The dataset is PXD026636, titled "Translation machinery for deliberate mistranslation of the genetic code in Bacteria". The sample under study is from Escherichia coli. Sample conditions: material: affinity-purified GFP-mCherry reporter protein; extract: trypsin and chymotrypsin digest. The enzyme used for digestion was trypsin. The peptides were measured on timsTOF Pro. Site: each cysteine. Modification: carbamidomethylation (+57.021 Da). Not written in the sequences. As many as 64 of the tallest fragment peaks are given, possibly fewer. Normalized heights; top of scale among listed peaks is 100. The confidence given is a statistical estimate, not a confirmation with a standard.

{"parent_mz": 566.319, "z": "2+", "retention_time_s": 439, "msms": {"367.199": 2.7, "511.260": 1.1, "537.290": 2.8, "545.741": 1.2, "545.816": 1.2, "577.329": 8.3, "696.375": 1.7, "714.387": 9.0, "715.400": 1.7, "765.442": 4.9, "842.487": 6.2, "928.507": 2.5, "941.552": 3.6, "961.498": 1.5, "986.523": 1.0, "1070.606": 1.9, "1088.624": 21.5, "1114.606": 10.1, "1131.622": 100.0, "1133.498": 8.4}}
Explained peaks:
367.199 y3
537.290 b4-H2O
577.329 y5
714.387 y6
765.442 b6
842.487 y7
928.507 b7
941.552 y8
1131.622 precursor
First choice: (carb)-FVKHPIYGK [fair]
Neutral mass: 1130.623 Da